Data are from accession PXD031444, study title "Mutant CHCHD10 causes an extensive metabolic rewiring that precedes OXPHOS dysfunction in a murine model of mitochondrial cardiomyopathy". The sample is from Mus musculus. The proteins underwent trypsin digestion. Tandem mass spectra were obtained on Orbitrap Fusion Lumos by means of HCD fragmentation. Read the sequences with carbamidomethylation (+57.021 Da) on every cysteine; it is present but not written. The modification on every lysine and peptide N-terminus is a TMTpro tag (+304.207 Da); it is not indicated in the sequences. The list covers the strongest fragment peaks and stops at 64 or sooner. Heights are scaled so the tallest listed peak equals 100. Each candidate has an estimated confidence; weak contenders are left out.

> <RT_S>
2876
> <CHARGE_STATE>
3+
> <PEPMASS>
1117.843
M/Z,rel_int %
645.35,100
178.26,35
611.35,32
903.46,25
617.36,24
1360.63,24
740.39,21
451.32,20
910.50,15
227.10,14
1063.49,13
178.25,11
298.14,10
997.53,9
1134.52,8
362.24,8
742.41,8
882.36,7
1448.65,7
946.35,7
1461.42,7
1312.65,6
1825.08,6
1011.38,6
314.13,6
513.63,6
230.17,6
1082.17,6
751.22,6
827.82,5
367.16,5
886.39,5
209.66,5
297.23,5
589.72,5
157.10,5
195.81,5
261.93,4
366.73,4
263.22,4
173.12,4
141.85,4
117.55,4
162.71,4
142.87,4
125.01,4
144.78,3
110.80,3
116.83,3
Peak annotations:
| m/z | ion |
|---|---|
| 227.10 | internal PE |
| 298.14 | internal PEA |
| 314.13 | internal SPE |
| 362.24 | b1 |
| 451.32 | y1 |
| 611.35 | y2 |
| 617.36 | a4 |
| 645.35 | b4 |
| 740.39 | y3 |
| 742.41 | b5 |
| 903.46 | y4 |
| 910.50 | b7 |
| 997.53 | b8 |
| 1063.49 | y5 |
| 1134.52 | y6 |
| 1360.63 | b11 |
Peptide: GGPEPPASSEM[Oxidation]DDNSLSPEACYECK (confident, 99%)
Modifications: oxidation on M11; Molecular formula: C126[13C]14H217N31[15N]4O53S3; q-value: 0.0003; Source protein: Fibrillin-1 (Fbn1, Q61554); Protein positions: 2697-2721